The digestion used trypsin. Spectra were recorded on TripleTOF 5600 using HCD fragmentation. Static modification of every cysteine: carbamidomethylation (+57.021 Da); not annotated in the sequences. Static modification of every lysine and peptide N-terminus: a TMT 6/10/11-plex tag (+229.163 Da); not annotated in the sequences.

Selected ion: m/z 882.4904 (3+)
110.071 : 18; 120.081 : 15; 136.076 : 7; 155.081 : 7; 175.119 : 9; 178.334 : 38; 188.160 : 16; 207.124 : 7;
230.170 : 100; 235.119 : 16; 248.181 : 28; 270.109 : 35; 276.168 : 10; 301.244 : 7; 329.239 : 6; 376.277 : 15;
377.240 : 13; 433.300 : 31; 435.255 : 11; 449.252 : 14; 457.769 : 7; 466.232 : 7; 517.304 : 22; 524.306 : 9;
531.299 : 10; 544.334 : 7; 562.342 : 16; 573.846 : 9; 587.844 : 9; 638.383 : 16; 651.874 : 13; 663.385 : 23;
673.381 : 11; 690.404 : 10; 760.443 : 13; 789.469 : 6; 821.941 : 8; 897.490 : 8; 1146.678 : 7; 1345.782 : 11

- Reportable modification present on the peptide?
  The answer is no.

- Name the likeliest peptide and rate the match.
  1. FFRPHFLQAPGDLTVQEGK - high, 99%

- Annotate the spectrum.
  110.071 is imm(H), 120.081 is imm(F), 155.081 is internal PG, 207.124 is internal PH-CO, 230.170 is cleaved tag, 235.119 is internal PH, 270.109 is internal PGD, 376.277 is y1+, 377.240 is b1+, 433.300 is y2+, 449.252 is b5-NH3++, 457.769 is b5++, 524.306 is b2+, 531.299 is b6++, 544.334 is y3-H2O+, 562.342 is y3+, 587.844 is b7++, 651.874 is b8++, 663.385 is b3-NH3+, 673.381 is y4-NH3+, 690.404 is y4+, 760.443 is b4-NH3+, 789.469 is y5+, 821.941 is b12++, 897.490 is b5-NH3+